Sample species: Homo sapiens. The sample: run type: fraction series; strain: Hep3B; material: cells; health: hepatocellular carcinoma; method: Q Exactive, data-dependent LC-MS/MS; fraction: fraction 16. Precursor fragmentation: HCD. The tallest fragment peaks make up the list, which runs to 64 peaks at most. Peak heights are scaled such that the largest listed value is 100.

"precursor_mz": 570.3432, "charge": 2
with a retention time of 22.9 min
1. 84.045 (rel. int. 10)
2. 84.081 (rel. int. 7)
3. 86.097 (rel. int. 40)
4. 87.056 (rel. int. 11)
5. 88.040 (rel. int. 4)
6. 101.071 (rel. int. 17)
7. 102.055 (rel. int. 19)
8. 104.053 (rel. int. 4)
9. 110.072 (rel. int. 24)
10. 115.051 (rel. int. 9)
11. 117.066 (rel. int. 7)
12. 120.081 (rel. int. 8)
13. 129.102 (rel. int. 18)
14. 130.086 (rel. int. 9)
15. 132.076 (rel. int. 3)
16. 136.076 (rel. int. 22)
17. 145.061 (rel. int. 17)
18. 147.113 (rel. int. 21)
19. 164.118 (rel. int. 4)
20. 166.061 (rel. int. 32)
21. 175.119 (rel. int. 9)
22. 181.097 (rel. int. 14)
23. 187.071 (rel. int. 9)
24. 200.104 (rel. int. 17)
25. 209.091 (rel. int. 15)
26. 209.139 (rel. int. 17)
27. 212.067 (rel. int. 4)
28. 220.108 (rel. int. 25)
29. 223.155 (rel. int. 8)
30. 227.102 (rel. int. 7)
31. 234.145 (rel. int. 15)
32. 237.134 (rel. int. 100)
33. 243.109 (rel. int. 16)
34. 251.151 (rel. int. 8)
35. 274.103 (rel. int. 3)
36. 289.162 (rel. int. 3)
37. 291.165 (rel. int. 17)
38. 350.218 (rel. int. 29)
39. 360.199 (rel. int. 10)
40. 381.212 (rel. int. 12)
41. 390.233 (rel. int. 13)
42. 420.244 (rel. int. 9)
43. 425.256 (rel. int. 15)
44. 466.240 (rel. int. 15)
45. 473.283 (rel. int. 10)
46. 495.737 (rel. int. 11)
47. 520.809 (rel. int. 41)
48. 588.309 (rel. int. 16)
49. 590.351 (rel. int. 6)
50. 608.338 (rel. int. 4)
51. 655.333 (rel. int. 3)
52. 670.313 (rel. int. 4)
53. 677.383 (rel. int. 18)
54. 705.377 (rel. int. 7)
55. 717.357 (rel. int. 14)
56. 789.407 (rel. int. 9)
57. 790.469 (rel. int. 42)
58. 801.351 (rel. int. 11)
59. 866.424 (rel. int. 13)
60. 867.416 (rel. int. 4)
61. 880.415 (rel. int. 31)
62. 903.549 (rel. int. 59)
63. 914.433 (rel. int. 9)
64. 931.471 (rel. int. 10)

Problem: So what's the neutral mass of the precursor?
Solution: (m/z − 1.00728) × 2 = 1138.672 Da.

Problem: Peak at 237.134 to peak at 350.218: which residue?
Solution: Between the peaks lies a gap of 113.084, matching leucine or isoleucine (L/I), for which the residue mass is 113.084.

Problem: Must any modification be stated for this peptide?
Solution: The answer is no.

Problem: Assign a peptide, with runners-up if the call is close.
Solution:
#1 VHILTSVVGSK, probability 0.99

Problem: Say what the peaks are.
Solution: K-NH3 immonium at 84.081, L/I immonium at 86.097, H immonium at 110.072, int(GS-CO) at 117.066, y1-H2O+ at 129.102, y1-NH3+ at 130.086, int(GS) at 145.061, y1+ at 147.113, a2+ at 209.139, int(HI-CO) at 223.155, y2+ at 234.145, b2+ at 237.134, int(HI) at 251.151, y3+ at 291.165, b3+ at 350.218, y4+ at 390.233, y10++ at 520.809, y7+ at 677.383, y8+ at 790.469, y9+ at 903.549

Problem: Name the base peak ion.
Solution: m/z 237.134 is assigned as b2+, that is, the first 2 residues (VH), charge 1+.

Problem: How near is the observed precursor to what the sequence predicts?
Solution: Since the calculated m/z is 570.3428, the error works out to +0.7 ppm.

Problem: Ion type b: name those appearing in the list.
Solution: b2 and b3.

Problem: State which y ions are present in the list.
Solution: y1, y2, y3, y4, y7, y8, y9 and y10.